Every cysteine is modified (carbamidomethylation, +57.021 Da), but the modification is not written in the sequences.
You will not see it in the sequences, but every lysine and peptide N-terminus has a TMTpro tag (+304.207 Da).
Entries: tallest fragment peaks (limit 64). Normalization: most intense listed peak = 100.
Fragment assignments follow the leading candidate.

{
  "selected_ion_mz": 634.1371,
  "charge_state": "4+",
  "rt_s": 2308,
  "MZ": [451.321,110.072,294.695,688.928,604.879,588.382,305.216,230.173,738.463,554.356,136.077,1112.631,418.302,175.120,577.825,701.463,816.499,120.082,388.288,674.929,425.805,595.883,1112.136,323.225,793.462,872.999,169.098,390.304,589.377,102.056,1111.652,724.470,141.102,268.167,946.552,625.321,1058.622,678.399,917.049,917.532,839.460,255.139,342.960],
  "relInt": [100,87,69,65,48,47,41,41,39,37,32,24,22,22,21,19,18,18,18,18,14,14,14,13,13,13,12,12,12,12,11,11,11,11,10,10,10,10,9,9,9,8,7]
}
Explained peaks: 451.321 is y1; 588.382 is y2; 294.695 is y2++; 701.463 is y3; 816.499 is y4; 1058.622 is y6; 418.302 is b1; 425.805 is b2++; 554.356 is b4++; 604.879 is b5++; 688.928 is b7++; 738.463 is b8++; 917.049 is b11++; 595.883 is b5-H2O++; 390.304 is a1; 141.102 is int PA-CO; 169.098 is int PA; 268.167 is int PAV; 625.321 is int PAVLED; 102.056 is imm E; 110.072 is imm H; 305.216 is whole tag
Proposed peptide: LKQETPAVLEDLHK (very strong, 99%)
Mass error: +3.8 ppm
Share of listed intensity explained: 68%
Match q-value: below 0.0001
From protein: Polyamine-transporting ATPase 13A3 (Atp13a3, Q5XF89)
Position in protein: 722-735
Organism: Mus musculus

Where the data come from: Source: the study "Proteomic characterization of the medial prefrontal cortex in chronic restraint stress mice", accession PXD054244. Derived from Mus musculus. Conditions of this sample: material: medial prefrontal cortex. Protein cleavage by trypsin. Data acquired on Orbitrap Fusion Lumos.